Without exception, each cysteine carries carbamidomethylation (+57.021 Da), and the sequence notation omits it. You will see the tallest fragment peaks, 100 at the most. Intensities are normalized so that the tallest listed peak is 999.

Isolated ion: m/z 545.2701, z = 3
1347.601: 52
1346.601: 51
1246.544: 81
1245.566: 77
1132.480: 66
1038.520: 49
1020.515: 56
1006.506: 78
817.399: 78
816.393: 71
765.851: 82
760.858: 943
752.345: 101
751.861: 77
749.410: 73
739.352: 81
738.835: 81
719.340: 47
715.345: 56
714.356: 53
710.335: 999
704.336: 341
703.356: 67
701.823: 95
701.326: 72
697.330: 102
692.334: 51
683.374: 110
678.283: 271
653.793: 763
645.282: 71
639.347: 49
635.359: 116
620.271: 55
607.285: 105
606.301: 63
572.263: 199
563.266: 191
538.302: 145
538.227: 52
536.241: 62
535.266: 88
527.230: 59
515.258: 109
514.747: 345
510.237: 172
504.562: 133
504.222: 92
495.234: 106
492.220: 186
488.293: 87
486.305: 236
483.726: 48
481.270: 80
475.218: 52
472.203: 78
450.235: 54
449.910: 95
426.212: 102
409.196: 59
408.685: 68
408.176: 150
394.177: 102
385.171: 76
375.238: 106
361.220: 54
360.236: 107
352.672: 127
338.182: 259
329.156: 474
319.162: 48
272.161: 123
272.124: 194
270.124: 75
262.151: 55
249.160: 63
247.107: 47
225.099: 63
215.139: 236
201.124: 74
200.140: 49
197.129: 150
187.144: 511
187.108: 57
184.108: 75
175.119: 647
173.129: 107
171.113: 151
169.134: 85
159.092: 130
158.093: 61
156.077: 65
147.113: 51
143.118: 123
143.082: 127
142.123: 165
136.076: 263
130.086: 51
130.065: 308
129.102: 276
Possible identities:
1) ITIYDQENFQGKR with a sodium ion in place of a proton (+21.982 Da); the site is not settled (90%)
Peak labels:
imm. Y	136.076
y1-NH3	158.093
y1	175.119
a2	187.144
b2-H2O	197.129
b2	215.139
y3	360.236
y4	488.293
y8^2	514.747
y9^2	572.263
y5	635.359
y10-NH3^2	645.282
y10^2	653.793
y11-H2O^2	701.326
y11-NH3^2	701.823
y11^2	710.335
y6	749.410
y12-H2O^2	751.861
y12-NH3^2	752.345
y12^2	760.858
precursor^2	817.399

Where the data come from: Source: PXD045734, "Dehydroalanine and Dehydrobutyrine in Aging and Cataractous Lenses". Material from Homo sapiens was analysed. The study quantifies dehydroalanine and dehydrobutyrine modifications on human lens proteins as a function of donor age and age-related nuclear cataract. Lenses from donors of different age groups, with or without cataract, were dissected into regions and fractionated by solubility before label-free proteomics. Sample conditions: material: lens fiber cells; extract: urea-insoluble fraction. Proteins were subjected to digestion with trypsin. For these measurements the instrument was Q Exactive and fragmentation was done by HCD.